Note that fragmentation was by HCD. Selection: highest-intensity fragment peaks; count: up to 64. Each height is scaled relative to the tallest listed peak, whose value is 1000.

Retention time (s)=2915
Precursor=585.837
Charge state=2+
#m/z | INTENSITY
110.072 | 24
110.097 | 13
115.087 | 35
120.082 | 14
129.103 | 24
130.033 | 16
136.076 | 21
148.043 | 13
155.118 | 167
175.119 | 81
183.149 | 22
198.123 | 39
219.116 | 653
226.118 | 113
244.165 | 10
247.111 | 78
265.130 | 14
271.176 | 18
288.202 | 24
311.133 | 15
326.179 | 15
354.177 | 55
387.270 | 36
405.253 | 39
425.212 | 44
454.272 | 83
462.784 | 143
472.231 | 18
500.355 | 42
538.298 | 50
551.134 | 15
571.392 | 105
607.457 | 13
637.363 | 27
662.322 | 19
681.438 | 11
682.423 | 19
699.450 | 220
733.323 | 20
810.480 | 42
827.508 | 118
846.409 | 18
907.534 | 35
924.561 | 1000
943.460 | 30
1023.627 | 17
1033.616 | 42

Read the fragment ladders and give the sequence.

For the precursor at m/z 585.837 in charge state 2+, the neutral mass is 1169.659 Da.

Here is the y series, read from the C-terminus and starting from water plus a proton (19.018):
y1 175.119: +156.101 = R
y2 288.202: +113.083 = L/I
y3 387.270: +99.068 = V
y4 500.355: +113.085 = L/I
y5 571.392: +71.037 = A
y6 699.450: +128.058 = Q
y7 827.508: +128.058 = Q
y8 924.561: +97.053 = P
y9 1023.627: +99.066 = V
Delta (MH+ - last y): 147.04 = M(+15.99)

So the match is M(ox)VPQQALVIR, and its mass works out to 1169.659 Da. The ladders do not distinguish L from I.

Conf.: 0.99
What each peak is: y(1) 175.119; int. PQ-28 198.123; a(2) 219.116; int. PQ 226.118; b(2) 247.111; y(2)-17 271.176; y(2) 288.202; int. PQQ 354.177; y(3) 387.270; int. PQQA 425.212; y(8)-17^2 454.272; y(8)^2 462.784; y(4) 500.355; int. PQQAL 538.298; y(5) 571.392; int. PQQALV 637.363; y(6)-17 682.423; y(6) 699.450; y(7)-17 810.480; y(7) 827.508; y(8)-17 907.534; y(8) 924.561; y(9) 1023.627